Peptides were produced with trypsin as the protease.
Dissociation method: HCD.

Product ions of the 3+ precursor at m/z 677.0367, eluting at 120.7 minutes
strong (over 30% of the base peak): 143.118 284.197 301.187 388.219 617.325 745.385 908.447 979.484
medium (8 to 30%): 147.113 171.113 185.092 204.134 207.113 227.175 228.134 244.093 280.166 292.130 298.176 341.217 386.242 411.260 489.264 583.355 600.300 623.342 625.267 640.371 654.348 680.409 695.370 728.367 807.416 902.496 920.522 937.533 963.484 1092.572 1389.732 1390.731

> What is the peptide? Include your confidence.
GIILNEPSLIAYQQTSPGK
Probability correct: 99%

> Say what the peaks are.
147.113: y1, 204.134: y2, 301.187: y3, 388.219: y4, 489.264: y5, 617.325: y6, 745.385: y7, 908.447: y8, 979.484: y9, 1092.572: y10, 1389.732: y13, 695.370: y13++, 171.113: b2, 284.197: b3, 640.371: b6, 937.533: b9, 600.300: y6-NH3, 623.342: b6-NH3, 143.118: a2, 185.092: internal PS, 227.175: internal II, 228.134: internal LN, 244.093: internal NE, 280.166: internal PSL-H2O, 292.130: internal YQ, 298.176: internal PSL, 341.217: internal ILN, 411.260: internal PSLI, 1390.731: y13 isotope

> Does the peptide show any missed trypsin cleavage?
The peptide contains none.